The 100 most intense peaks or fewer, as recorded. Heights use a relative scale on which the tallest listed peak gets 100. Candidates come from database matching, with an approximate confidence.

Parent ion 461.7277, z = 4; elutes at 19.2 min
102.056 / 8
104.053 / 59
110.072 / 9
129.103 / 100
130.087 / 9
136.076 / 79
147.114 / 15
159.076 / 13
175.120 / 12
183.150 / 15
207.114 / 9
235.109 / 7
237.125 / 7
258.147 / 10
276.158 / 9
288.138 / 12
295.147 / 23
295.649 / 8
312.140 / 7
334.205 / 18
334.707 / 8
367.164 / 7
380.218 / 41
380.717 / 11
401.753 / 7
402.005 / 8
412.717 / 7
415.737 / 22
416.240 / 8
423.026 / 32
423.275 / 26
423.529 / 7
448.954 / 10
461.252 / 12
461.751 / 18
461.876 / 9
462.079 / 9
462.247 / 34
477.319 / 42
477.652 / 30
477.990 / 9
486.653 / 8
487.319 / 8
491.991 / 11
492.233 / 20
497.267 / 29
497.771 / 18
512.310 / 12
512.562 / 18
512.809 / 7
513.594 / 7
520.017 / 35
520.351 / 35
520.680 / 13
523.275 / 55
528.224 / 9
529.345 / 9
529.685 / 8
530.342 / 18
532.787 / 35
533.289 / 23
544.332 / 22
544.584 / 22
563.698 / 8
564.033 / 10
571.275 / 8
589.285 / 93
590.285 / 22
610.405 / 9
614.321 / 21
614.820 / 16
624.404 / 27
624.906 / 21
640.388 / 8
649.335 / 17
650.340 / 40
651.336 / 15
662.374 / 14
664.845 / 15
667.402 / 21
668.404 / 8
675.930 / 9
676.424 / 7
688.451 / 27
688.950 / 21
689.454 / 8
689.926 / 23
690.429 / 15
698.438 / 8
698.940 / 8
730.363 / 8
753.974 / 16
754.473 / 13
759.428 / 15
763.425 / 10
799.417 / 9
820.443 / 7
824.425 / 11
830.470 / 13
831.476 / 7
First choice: EGTPMTYAYYHQVKR
ID confidence: very strong, 99%
Elemental formula: C83H122N22O24S
Theoretical neutral mass: 1842.8723 Da
Error: +5.1 ppm
Backbone bonds with an ion: 9 of 14
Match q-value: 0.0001
Neutral mass: 1842.882 Da
Order taken from the database: E1-P4, Q12-K14
Peak identities:
175.120: y1
530.342: y4
667.402: y5
334.205: y5++
830.470: y6
415.737: y6++
497.267: y7++
532.787: y8++
614.321: y9++
664.845: y10++
730.363: y11++
367.164: b4-H2O
102.056: a1
159.076: a2
104.053: M immonium
110.072: H immonium
136.076: Y immonium
334.707: y5++ isotope
416.240: y6++ isotope
497.771: y7++ isotope
533.289: y8++ isotope
614.820: y9++ isotope
668.404: y5 isotope
831.476: y6 isotope

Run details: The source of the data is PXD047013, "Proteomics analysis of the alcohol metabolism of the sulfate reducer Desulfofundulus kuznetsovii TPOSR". Biological source: Desulfofundulus sp. TPOSR. Conditions of this sample: strain: TPOSR (DSM 110707); genome: GCF_011393055.1; material: cells; treatment: lactate (20 mM) as electron donor; time: mid-exponential phase. The digesting enzyme was trypsin. The instrument in this experiment was Orbitrap Exploris 480; ions were fragmented by HCD.